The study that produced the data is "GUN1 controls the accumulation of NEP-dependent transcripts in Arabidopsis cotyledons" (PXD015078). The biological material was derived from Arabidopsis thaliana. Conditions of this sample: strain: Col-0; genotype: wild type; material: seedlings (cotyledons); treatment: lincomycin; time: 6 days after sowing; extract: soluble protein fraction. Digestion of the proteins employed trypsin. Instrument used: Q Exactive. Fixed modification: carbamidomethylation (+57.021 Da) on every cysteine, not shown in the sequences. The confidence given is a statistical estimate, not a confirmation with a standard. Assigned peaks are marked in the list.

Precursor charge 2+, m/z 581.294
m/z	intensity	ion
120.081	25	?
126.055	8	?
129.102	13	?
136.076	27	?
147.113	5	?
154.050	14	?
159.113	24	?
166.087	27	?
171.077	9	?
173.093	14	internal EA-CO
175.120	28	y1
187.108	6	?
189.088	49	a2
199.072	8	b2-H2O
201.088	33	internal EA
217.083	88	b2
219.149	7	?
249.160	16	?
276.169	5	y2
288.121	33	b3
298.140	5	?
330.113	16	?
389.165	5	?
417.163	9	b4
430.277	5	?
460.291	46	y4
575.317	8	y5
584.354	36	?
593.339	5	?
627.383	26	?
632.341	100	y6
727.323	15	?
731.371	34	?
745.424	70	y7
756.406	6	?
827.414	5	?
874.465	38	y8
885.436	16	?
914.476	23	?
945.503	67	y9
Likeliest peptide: SEAELGDALTR, 99%
Elemental formula: C47H80N14O20
Share of listed intensity explained: 61%
Backbone bonds with an ion: 8 of 10
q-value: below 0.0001
Protein's organism: Arabidopsis thaliana
Precursor neutral mass: 1160.573 Da